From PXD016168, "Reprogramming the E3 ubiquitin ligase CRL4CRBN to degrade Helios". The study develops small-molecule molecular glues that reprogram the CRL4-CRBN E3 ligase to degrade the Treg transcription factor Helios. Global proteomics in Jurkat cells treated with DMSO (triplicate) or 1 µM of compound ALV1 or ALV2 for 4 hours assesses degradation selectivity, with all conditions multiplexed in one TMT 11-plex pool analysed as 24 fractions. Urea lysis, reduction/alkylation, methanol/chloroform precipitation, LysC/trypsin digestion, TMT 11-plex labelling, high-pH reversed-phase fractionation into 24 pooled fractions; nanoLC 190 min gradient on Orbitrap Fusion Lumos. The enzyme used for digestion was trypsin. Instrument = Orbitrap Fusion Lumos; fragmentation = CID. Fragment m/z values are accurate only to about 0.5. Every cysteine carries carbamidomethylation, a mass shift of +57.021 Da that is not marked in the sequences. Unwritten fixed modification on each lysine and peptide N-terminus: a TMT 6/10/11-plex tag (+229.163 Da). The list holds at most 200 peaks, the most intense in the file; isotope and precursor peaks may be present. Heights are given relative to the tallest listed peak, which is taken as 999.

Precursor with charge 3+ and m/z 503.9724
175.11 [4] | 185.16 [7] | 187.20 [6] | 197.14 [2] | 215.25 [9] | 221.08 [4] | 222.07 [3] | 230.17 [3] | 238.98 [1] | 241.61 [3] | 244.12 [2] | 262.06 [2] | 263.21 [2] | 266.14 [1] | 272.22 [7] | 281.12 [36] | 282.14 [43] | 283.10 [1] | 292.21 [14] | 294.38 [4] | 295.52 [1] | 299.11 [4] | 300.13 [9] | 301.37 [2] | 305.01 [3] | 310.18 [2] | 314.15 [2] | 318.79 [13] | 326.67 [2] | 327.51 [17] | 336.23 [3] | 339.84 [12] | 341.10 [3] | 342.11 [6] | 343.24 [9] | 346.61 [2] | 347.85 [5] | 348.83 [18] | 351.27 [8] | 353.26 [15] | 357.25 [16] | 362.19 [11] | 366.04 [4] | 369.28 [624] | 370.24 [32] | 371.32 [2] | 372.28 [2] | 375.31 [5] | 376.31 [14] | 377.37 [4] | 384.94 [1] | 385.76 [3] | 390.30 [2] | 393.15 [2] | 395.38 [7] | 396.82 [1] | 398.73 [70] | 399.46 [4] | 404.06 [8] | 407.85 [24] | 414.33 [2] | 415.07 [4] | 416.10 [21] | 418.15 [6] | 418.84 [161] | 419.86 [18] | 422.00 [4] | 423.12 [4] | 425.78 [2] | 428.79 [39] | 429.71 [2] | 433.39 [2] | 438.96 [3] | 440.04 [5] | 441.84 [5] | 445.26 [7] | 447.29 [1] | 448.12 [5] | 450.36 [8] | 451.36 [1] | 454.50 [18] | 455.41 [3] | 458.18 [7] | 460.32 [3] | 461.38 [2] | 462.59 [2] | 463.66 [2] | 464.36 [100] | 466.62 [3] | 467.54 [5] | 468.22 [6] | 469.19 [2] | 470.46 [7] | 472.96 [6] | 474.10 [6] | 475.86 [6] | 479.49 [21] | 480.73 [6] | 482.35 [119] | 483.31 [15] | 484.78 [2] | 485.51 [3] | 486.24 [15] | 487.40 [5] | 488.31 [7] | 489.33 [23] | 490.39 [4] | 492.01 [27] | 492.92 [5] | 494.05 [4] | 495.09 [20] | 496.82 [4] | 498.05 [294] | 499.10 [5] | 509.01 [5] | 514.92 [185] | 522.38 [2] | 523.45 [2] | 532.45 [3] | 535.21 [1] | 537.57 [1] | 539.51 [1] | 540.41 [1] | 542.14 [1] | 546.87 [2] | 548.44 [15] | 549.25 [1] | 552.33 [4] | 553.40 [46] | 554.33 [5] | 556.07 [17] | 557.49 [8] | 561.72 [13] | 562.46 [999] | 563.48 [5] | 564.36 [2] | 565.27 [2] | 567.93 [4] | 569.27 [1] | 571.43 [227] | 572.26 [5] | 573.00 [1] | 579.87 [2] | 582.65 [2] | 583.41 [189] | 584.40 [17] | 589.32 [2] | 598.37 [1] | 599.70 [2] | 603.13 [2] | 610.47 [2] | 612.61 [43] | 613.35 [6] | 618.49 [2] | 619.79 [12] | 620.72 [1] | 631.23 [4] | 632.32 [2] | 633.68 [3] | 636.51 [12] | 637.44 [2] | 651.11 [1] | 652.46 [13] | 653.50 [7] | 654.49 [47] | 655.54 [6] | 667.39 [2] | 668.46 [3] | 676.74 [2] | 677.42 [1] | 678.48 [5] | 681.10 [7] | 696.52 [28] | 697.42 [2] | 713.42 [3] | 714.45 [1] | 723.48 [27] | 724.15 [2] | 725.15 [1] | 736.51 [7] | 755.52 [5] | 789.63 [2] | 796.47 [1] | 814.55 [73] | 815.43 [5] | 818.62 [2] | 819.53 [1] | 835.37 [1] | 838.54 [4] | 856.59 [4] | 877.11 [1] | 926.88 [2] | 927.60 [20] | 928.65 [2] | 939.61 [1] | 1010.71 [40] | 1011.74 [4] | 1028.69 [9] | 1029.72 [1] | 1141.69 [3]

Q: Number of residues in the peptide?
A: Its length is 11 residues.

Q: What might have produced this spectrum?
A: {"LPITCLTIPPR": "99%"}

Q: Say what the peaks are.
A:
b8-H2O++: 562.46
y3+: 369.28
p-H2O+++: 498.05
b8++: 571.43
y5+: 583.41
b7++: 514.92
y4+: 482.35
b6++ or y4-H2O+: 464.36
b5+: 814.55
b5-H2O++: 398.73
b4+: 654.49
b3+: 553.40
b7-H2O+: 1010.71
y7++: 428.79
y3+ iso1: 370.24
y6+: 696.52
b5++: 407.85
y8++: 479.49
y5+ iso1: 584.40
y4+ iso1: 483.31
b4+ iso1: 655.54
b5+ iso1: 815.43
b3+ iso1: 554.33
b7-H2O+ iso1: 1011.74
y6+ iso1: 697.42

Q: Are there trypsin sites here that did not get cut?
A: No missed cleavages.

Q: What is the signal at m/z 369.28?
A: The ion y3+ accounts for m/z 369.28: the last 3 residues (PPR), charge 1+.

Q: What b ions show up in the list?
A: b3, b4, b5, b7 and b8.

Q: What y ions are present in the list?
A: y3, y4, y5, y6, y7 and y8.